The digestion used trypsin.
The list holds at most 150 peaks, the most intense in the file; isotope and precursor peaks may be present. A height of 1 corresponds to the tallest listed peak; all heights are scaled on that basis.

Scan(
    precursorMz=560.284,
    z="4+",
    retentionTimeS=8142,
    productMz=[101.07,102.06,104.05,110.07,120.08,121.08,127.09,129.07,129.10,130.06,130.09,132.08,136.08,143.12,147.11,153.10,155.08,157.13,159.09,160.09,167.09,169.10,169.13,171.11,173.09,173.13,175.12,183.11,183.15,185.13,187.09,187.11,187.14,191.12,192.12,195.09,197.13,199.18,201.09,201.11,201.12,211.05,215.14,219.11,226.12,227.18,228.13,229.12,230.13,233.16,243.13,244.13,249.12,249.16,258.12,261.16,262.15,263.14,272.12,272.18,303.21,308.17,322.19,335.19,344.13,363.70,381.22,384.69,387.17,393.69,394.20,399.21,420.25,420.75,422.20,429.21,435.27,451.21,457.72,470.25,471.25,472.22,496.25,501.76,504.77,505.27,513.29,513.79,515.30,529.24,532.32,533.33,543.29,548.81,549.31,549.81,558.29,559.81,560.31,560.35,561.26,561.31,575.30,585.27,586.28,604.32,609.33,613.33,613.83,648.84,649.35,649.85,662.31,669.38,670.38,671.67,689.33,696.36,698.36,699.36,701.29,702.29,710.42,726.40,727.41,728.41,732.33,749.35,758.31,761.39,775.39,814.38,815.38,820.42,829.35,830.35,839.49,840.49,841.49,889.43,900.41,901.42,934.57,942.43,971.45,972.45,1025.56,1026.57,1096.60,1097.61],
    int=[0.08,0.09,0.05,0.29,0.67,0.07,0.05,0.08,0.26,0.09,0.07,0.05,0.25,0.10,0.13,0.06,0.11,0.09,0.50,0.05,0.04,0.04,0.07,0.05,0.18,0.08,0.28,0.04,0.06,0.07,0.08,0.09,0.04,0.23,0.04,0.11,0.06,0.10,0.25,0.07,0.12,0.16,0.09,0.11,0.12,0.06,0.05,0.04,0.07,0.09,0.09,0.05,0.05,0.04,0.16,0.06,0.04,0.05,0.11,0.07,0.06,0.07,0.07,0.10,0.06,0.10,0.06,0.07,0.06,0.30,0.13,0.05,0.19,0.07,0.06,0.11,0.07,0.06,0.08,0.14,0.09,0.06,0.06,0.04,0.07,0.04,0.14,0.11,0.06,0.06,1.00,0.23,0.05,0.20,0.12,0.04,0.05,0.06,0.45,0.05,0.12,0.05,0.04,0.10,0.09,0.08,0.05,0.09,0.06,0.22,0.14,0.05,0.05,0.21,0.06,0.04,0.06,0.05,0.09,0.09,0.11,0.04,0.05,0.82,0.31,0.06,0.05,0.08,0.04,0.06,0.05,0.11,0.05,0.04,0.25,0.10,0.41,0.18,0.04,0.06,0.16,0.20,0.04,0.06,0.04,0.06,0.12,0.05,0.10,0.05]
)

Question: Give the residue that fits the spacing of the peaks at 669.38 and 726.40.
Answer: gap=57.02; residue=glycine (G); residue mass=57.02

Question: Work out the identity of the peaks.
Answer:
175.12: y1 +R
322.19: y2 +F
435.27: y3 +I
532.32: y4 +P
669.38: y5 +H
335.19: y5²⁺
726.40: y6 +G
363.70: y6²⁺
839.49: y7 +L
420.25: y7²⁺
1025.56: y8 +W
513.29: y8²⁺
1096.60: y9 +A
548.81: y9²⁺
613.33: y10²⁺ +E
648.84: y11²⁺ +A
671.67: y18³⁺
129.07: b2 +AG
226.12: b3 +P
829.35: b9
942.43: b10 +I
515.30: y4-NH3
504.77: y8-NH3²⁺
604.32: y10-H2O²⁺
101.07: a2
127.09: internal-GP-CO
143.12: internal-GI-CO
155.08: internal-GP
157.13: internal-IA-CO
167.09: internal-GH-CO
171.11: internal-GI
173.09: internal-AE-CO
185.13: internal-IA
195.09: internal-GH
201.09: internal-AE
230.13: internal-AW-CO
233.16: internal-IF-CO
244.13: internal-DK
258.12: internal-AW
261.16: internal-IF
272.12: internal-AEA
308.17: internal-LGH
344.13: internal-PMD
387.17: internal-EAW
472.22: internal-PMDK
529.24: internal-PMDKG
102.06: E immonium
104.05: M immonium
110.07: H immonium
120.08: F immonium
159.09: W immonium
121.08: F immonium isotope
160.09: W immonium isotope
420.75: y7²⁺ isotope
505.27: y8-NH3²⁺ isotope
513.79: y8²⁺ isotope
533.33: y4 isotope
549.31: y9²⁺ isotope
549.81: y9²⁺ 2nd isotope
613.83: y10²⁺ isotope
649.35: y11²⁺ isotope
649.85: y11²⁺ 2nd isotope
670.38: y5 isotope
727.41: y6 isotope
728.41: y6 2nd isotope
830.35: b9 isotope
840.49: y7 isotope
841.49: y7 2nd isotope
1026.57: y8 isotope
1097.61: y9 isotope

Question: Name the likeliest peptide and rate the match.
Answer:
  AGPMDKGDGIAEAWLGHPIFR [almost certain]